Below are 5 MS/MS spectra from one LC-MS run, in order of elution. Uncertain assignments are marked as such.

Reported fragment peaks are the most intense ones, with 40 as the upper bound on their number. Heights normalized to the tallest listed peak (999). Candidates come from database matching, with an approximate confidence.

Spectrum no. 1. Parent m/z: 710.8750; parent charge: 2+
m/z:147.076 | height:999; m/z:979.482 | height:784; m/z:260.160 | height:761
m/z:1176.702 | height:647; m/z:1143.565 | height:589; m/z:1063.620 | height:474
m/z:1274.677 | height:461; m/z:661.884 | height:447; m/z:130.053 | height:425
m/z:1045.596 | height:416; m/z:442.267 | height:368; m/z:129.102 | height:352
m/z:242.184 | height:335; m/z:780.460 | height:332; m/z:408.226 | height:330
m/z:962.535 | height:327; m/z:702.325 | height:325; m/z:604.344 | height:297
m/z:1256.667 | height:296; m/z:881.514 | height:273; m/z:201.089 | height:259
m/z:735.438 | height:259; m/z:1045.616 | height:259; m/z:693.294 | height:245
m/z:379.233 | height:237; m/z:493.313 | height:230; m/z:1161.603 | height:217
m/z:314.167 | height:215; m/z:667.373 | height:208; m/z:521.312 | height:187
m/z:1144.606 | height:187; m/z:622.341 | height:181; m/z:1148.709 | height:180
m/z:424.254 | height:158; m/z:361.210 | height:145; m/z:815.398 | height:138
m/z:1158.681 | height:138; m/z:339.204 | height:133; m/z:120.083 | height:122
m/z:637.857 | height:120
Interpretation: AELKPQLS[+79.9663]LTIQ - very strong
PTMs: phosphorylation on S8; Theoretical neutral mass: 1419.7374 Da; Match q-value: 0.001; Precursor neutral mass: 1419.735 Da
What each peak is:
m/z:147.076 | height:999 | annotation:y1; m/z:979.482 | height:784 | annotation:y8; m/z:260.160 | height:761 | annotation:y2
m/z:1176.702 | height:647 | annotation:b11-H3PO4; m/z:1143.565 | height:589 | annotation:b10-H2O; m/z:1063.620 | height:474 | annotation:b10-H3PO4
m/z:1274.677 | height:461 | annotation:b11; m/z:661.884 | height:447 | annotation:precursor-H3PO4²⁺; m/z:130.053 | height:425 | annotation:?
m/z:1045.596 | height:416 | annotation:?; m/z:442.267 | height:368 | annotation:b4; m/z:129.102 | height:352 | annotation:?
m/z:242.184 | height:335 | annotation:int. LK; m/z:780.460 | height:332 | annotation:b7; m/z:408.226 | height:330 | annotation:?
m/z:962.535 | height:327 | annotation:?; m/z:702.325 | height:325 | annotation:?; m/z:604.344 | height:297 | annotation:?
m/z:1256.667 | height:296 | annotation:b11-H2O; m/z:881.514 | height:273 | annotation:y8-H3PO4; m/z:201.089 | height:259 | annotation:b2
m/z:735.438 | height:259 | annotation:?; m/z:1045.616 | height:259 | annotation:?; m/z:693.294 | height:245 | annotation:?
m/z:379.233 | height:237 | annotation:?; m/z:493.313 | height:230 | annotation:?; m/z:1161.603 | height:217 | annotation:b10
m/z:314.167 | height:215 | annotation:b3; m/z:667.373 | height:208 | annotation:b6; m/z:521.312 | height:187 | annotation:b5-H2O
m/z:1144.606 | height:187 | annotation:?; m/z:622.341 | height:181 | annotation:?; m/z:1148.709 | height:180 | annotation:?
m/z:424.254 | height:158 | annotation:b4-H2O; m/z:361.210 | height:145 | annotation:y3; m/z:815.398 | height:138 | annotation:?
m/z:1158.681 | height:138 | annotation:?; m/z:339.204 | height:133 | annotation:int. PQL; m/z:120.083 | height:122 | annotation:?
m/z:637.857 | height:120 | annotation:?

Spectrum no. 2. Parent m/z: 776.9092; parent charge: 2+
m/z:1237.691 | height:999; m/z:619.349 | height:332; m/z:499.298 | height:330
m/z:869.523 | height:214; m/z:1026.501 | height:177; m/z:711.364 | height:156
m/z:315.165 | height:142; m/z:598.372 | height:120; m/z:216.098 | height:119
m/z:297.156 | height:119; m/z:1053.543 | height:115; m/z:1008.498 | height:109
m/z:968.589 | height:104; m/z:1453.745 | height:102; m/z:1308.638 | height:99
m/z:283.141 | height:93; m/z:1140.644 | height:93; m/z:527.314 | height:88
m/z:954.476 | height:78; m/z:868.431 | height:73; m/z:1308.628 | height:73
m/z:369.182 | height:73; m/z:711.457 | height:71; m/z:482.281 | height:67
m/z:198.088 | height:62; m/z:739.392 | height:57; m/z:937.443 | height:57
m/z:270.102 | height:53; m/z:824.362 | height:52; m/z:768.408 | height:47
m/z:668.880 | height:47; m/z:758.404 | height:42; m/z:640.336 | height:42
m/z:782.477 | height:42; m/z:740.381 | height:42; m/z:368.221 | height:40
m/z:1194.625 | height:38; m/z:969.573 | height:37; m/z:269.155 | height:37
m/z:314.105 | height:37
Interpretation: AIGVDHFGASAPANIL - strong
PTMs: none; Theoretical neutral mass: 1551.8045 Da; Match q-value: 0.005; Precursor neutral mass: 1551.804 Da
What each peak is:
m/z:1237.691 | height:999 | annotation:?; m/z:619.349 | height:332 | annotation:?; m/z:499.298 | height:330 | annotation:?
m/z:869.523 | height:214 | annotation:?; m/z:1026.501 | height:177 | annotation:b11; m/z:711.364 | height:156 | annotation:b15²⁺
m/z:315.165 | height:142 | annotation:?; m/z:598.372 | height:120 | annotation:?; m/z:216.098 | height:119 | annotation:?
m/z:297.156 | height:119 | annotation:?; m/z:1053.543 | height:115 | annotation:?; m/z:1008.498 | height:109 | annotation:b11-H2O
m/z:968.589 | height:104 | annotation:?; m/z:1453.745 | height:102 | annotation:?; m/z:1308.638 | height:99 | annotation:b14
m/z:283.141 | height:93 | annotation:?; m/z:1140.644 | height:93 | annotation:?; m/z:527.314 | height:88 | annotation:y5
m/z:954.476 | height:78 | annotation:?; m/z:868.431 | height:73 | annotation:b9; m/z:1308.628 | height:73 | annotation:?
m/z:369.182 | height:73 | annotation:?; m/z:711.457 | height:71 | annotation:?; m/z:482.281 | height:67 | annotation:?
m/z:198.088 | height:62 | annotation:?; m/z:739.392 | height:57 | annotation:y8-NH3; m/z:937.443 | height:57 | annotation:b10-H2O
m/z:270.102 | height:53 | annotation:?; m/z:824.362 | height:52 | annotation:?; m/z:768.408 | height:47 | annotation:?
m/z:668.880 | height:47 | annotation:?; m/z:758.404 | height:42 | annotation:?; m/z:640.336 | height:42 | annotation:?
m/z:782.477 | height:42 | annotation:?; m/z:740.381 | height:42 | annotation:b7; m/z:368.221 | height:40 | annotation:?
m/z:1194.625 | height:38 | annotation:?; m/z:969.573 | height:37 | annotation:?; m/z:269.155 | height:37 | annotation:?
m/z:314.105 | height:37 | annotation:?

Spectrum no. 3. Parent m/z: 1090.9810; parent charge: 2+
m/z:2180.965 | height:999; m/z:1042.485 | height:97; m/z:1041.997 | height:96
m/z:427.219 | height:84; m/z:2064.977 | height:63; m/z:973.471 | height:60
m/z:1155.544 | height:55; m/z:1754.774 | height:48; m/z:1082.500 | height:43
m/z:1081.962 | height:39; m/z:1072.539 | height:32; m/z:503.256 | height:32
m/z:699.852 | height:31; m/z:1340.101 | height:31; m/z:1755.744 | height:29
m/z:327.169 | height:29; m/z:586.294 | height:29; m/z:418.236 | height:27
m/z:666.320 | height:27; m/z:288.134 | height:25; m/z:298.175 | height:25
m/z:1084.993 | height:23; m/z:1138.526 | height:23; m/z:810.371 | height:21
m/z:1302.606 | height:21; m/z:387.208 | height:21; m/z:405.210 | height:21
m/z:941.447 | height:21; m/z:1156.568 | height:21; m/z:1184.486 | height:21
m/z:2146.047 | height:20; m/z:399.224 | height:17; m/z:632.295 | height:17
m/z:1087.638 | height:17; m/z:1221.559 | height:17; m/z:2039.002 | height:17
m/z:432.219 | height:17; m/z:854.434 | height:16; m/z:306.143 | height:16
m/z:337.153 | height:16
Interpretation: PSLEPSTS[+79.9663]FPTFGSYAGNNK - very weak; else PSLEPS[+79.9663]TSFPTFGSYAGNNK - very weak; else PSLEPST[+79.9663]SFPTFGSYAGNNK - very weak
The doubt is over which residue is modified.
Precursor neutral mass: 2179.947 Da
What each peak is for the leading candidate:
m/z:2180.965 | height:999 | annotation:?; m/z:1042.485 | height:97 | annotation:?; m/z:1041.997 | height:96 | annotation:precursor-H3PO4²⁺
m/z:427.219 | height:84 | annotation:b4; m/z:2064.977 | height:63 | annotation:?; m/z:973.471 | height:60 | annotation:?
m/z:1155.544 | height:55 | annotation:y11; m/z:1754.774 | height:48 | annotation:?; m/z:1082.500 | height:43 | annotation:?
m/z:1081.962 | height:39 | annotation:precursor-H2O²⁺; m/z:1072.539 | height:32 | annotation:?; m/z:503.256 | height:32 | annotation:y5
m/z:699.852 | height:31 | annotation:?; m/z:1340.101 | height:31 | annotation:?; m/z:1755.744 | height:29 | annotation:?
m/z:327.169 | height:29 | annotation:?; m/z:586.294 | height:29 | annotation:?; m/z:418.236 | height:27 | annotation:?
m/z:666.320 | height:27 | annotation:y6; m/z:288.134 | height:25 | annotation:int. TFG-H2O; m/z:298.175 | height:25 | annotation:b3
m/z:1084.993 | height:23 | annotation:?; m/z:1138.526 | height:23 | annotation:y11-NH3; m/z:810.371 | height:21 | annotation:y8
m/z:1302.606 | height:21 | annotation:y12; m/z:387.208 | height:21 | annotation:?; m/z:405.210 | height:21 | annotation:?
m/z:941.447 | height:21 | annotation:?; m/z:1156.568 | height:21 | annotation:?; m/z:1184.486 | height:21 | annotation:?
m/z:2146.047 | height:20 | annotation:?; m/z:399.224 | height:17 | annotation:a4; m/z:632.295 | height:17 | annotation:?
m/z:1087.638 | height:17 | annotation:?; m/z:1221.559 | height:17 | annotation:?; m/z:2039.002 | height:17 | annotation:?
m/z:432.219 | height:17 | annotation:y4; m/z:854.434 | height:16 | annotation:?; m/z:306.143 | height:16 | annotation:int. TFG
m/z:337.153 | height:16 | annotation:?

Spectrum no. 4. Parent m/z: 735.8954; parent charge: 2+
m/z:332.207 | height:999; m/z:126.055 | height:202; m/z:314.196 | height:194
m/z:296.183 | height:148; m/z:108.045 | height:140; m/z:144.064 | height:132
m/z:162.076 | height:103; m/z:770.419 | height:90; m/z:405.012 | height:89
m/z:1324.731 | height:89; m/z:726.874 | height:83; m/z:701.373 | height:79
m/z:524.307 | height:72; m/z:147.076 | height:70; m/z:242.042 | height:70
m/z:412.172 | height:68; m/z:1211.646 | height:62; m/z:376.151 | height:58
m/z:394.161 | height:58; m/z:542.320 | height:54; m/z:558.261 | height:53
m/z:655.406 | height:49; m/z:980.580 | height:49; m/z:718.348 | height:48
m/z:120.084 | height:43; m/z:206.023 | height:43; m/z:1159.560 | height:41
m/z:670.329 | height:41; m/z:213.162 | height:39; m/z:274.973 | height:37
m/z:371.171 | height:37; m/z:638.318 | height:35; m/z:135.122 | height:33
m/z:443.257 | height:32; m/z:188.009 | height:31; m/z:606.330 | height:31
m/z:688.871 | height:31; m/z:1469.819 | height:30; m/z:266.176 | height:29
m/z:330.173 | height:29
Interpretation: VIVTEIDPIC[+57.0215]ALQ - very strong
PTMs: carbamidomethylation on C10; Theoretical neutral mass: 1469.7800 Da; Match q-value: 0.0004; Precursor neutral mass: 1469.776 Da
What each peak is:
m/z:332.207 | height:999 | annotation:?; m/z:126.055 | height:202 | annotation:?; m/z:314.196 | height:194 | annotation:?
m/z:296.183 | height:148 | annotation:?; m/z:108.045 | height:140 | annotation:?; m/z:144.064 | height:132 | annotation:?
m/z:162.076 | height:103 | annotation:?; m/z:770.419 | height:90 | annotation:b7; m/z:405.012 | height:89 | annotation:?
m/z:1324.731 | height:89 | annotation:b12; m/z:726.874 | height:83 | annotation:?; m/z:701.373 | height:79 | annotation:y6
m/z:524.307 | height:72 | annotation:b5-H2O; m/z:147.076 | height:70 | annotation:y1; m/z:242.042 | height:70 | annotation:?
m/z:412.172 | height:68 | annotation:?; m/z:1211.646 | height:62 | annotation:b11; m/z:376.151 | height:58 | annotation:?
m/z:394.161 | height:58 | annotation:?; m/z:542.320 | height:54 | annotation:b5; m/z:558.261 | height:53 | annotation:?
m/z:655.406 | height:49 | annotation:b6; m/z:980.580 | height:49 | annotation:b9; m/z:718.348 | height:48 | annotation:?
m/z:120.084 | height:43 | annotation:?; m/z:206.023 | height:43 | annotation:?; m/z:1159.560 | height:41 | annotation:y10
m/z:670.329 | height:41 | annotation:?; m/z:213.162 | height:39 | annotation:b2; m/z:274.973 | height:37 | annotation:?
m/z:371.171 | height:37 | annotation:?; m/z:638.318 | height:35 | annotation:?; m/z:135.122 | height:33 | annotation:?
m/z:443.257 | height:32 | annotation:?; m/z:188.009 | height:31 | annotation:?; m/z:606.330 | height:31 | annotation:?
m/z:688.871 | height:31 | annotation:?; m/z:1469.819 | height:30 | annotation:?; m/z:266.176 | height:29 | annotation:?
m/z:330.173 | height:29 | annotation:?

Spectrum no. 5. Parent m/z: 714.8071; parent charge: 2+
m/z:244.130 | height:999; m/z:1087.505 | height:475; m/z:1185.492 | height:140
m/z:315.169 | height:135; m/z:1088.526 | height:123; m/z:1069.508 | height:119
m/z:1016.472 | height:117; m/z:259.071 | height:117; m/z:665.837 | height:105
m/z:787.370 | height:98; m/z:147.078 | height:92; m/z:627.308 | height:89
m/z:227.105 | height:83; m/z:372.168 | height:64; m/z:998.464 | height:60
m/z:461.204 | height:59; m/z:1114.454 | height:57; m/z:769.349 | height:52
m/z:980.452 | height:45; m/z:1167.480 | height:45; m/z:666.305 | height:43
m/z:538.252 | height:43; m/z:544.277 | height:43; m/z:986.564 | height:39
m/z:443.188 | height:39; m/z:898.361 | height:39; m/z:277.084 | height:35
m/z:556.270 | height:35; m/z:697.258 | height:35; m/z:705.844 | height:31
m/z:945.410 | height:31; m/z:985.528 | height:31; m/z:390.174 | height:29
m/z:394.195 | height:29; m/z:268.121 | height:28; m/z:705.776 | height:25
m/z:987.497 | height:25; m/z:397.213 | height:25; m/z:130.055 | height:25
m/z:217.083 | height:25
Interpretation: EM[+15.9949]LASGS[+79.9663]IGTAAPQ - weak; else EM[+15.9949]LAS[+79.9663]GSIGTAAPQ - weak
The doubt is over which residue is modified.
Precursor neutral mass: 1427.600 Da
What each peak is for the leading candidate:
m/z:244.130 | height:999 | annotation:y2; m/z:1087.505 | height:475 | annotation:b12-H3PO4; m/z:1185.492 | height:140 | annotation:b12
m/z:315.169 | height:135 | annotation:y3; m/z:1088.526 | height:123 | annotation:?; m/z:1069.508 | height:119 | annotation:?
m/z:1016.472 | height:117 | annotation:b11-H3PO4; m/z:259.071 | height:117 | annotation:b2-H2O; m/z:665.837 | height:105 | annotation:?
m/z:787.370 | height:98 | annotation:b8-H3PO4; m/z:147.078 | height:92 | annotation:y1; m/z:627.308 | height:89 | annotation:?
m/z:227.105 | height:83 | annotation:y2-NH3; m/z:372.168 | height:64 | annotation:b3-H2O; m/z:998.464 | height:60 | annotation:?
m/z:461.204 | height:59 | annotation:b4; m/z:1114.454 | height:57 | annotation:b11; m/z:769.349 | height:52 | annotation:?
m/z:980.452 | height:45 | annotation:?; m/z:1167.480 | height:45 | annotation:b12-H2O; m/z:666.305 | height:43 | annotation:?
m/z:538.252 | height:43 | annotation:?; m/z:544.277 | height:43 | annotation:y6; m/z:986.564 | height:39 | annotation:?
m/z:443.188 | height:39 | annotation:b4-H2O; m/z:898.361 | height:39 | annotation:?; m/z:277.084 | height:35 | annotation:b2
m/z:556.270 | height:35 | annotation:?; m/z:697.258 | height:35 | annotation:?; m/z:705.844 | height:31 | annotation:?
m/z:945.410 | height:31 | annotation:?; m/z:985.528 | height:31 | annotation:?; m/z:390.174 | height:29 | annotation:b3
m/z:394.195 | height:29 | annotation:?; m/z:268.121 | height:28 | annotation:?; m/z:705.776 | height:25 | annotation:?
m/z:987.497 | height:25 | annotation:?; m/z:397.213 | height:25 | annotation:b4-CH4SO; m/z:130.055 | height:25 | annotation:?
m/z:217.083 | height:25 | annotation:?

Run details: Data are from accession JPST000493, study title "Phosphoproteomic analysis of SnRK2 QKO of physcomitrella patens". Recorded for this sample: organism: Physcomitrella patens. Cleaved with trypsin. Note that the instrument was TripleTOF 5600.